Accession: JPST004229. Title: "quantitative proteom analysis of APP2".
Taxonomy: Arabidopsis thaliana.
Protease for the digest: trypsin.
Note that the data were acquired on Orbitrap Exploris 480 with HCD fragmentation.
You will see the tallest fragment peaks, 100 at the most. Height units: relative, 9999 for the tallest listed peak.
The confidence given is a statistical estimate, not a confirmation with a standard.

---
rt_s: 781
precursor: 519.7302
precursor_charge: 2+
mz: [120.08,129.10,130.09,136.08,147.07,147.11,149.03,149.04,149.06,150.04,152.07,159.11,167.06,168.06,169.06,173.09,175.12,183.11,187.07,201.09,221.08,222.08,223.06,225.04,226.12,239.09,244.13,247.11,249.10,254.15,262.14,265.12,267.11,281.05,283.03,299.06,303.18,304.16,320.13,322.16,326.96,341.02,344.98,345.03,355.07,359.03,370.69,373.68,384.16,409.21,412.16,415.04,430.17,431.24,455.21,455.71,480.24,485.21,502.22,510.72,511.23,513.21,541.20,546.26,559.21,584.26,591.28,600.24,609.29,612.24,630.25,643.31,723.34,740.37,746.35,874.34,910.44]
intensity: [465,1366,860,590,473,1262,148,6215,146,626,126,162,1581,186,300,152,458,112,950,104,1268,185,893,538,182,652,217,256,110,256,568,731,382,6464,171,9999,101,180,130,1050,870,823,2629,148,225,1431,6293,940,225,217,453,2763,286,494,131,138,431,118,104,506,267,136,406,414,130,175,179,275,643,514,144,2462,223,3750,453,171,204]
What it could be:
1. EYHEAFDK (very likely)
Mods: none | Elemental formula: C47H63N11O16 | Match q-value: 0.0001 | Neutral mass: 1037.446 Da | Order taken from the database: none
Peaks accounted for: imm(F) (120.08), y1-H2O (129.10), y1-NH3 (130.09), imm(Y) (136.08), y1 (147.11), y2-H2O (244.13), y2 (262.14), a2 (265.12), y6(2+) (373.68), y3 (409.21), b3-H2O (412.16), b3 (430.17), y7(2+) (455.21), y7(2+) M+1 (455.71), y4 (480.24), prec-H2O(2+) (510.72), b4-H2O (541.20), b4 (559.21), y5-H2O (591.28), y5 (609.29), b5-H2O (612.24), b5 (630.25), y6 (746.35), b7-H2O (874.34)
Probable second peptide in the scan: EGIPPDQQR (2+), giving y1 (175.12), b2 (187.07), y2 (303.18), y3 (431.24), y4 (546.26), y5 (643.31), y6 (740.37)